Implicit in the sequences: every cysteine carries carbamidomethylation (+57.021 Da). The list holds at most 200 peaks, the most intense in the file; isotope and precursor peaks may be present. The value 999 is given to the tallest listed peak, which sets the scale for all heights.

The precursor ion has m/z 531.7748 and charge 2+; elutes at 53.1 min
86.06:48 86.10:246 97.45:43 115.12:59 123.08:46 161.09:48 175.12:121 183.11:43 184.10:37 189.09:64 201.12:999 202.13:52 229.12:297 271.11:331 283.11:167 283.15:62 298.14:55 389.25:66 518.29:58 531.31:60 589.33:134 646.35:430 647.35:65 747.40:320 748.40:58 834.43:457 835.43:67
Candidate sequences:
1) DLSTGAELTR, 0.99
PTMs: none; Chemical formula: C43H75N13O18; Cleavages seen: 7 of 9; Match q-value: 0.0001; Protein: Prolyl endopeptidase (CHLRE_17g697650v5, A0A2K3CNQ9); Protein's organism: Chlamydomonas reinhardtii
Fragment ions: y1 175.12, y3 389.25, y4 518.29, y5 589.33, y6 646.35, y7 747.40, y8 834.43, b2 229.12, b3-H2O 298.14, a2 201.12, internal-ST-CO 161.09, internal-ST 189.09, imm(L/I) 86.10, a2 M+1 202.13, y6 M+1 647.35, y7 M+1 748.40, y8 M+1 835.43

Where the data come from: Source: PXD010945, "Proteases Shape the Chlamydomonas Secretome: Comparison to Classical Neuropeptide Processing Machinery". This sample is of Chlamydomonas reinhardtii origin. Sample details: material: soluble secretome of mating gametes; extract: SDS-PAGE gel slice, tryptic digest. Digested with trypsin. Measurements were performed with Orbitrap Fusion as the instrument.